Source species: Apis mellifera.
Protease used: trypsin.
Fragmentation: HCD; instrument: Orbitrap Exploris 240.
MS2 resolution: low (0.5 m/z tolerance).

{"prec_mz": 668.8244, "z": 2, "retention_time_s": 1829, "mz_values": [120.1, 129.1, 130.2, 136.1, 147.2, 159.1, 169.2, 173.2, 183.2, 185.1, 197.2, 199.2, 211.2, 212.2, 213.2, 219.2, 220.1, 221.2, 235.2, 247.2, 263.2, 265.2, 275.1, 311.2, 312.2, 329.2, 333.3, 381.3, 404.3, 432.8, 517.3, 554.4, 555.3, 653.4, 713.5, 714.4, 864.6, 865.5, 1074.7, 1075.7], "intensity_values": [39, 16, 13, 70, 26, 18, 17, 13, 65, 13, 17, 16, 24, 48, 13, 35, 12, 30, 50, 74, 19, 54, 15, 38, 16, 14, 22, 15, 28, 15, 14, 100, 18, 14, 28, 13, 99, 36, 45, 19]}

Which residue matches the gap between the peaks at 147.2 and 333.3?
It works out to 186.1, which fits tryptophan (W) (residue mass 186.1).

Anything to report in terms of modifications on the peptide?
No, there is none to report.

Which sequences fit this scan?
#1 EYESDPVLAWK (secure, 99%)

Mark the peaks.
129.1 → y1-H2O
136.1 → immonium Y
147.2 → y1
159.1 → immonium W
265.2 → a2
275.1 → b2-H2O
333.3 → y2
404.3 → y3 or b3-H2O
517.3 → y4
713.5 → y6
714.4 → y6 isotope

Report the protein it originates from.
DNA topoisomerase 2 (LOC724215, A0A7M7L0L6), residues 1091 to 1101.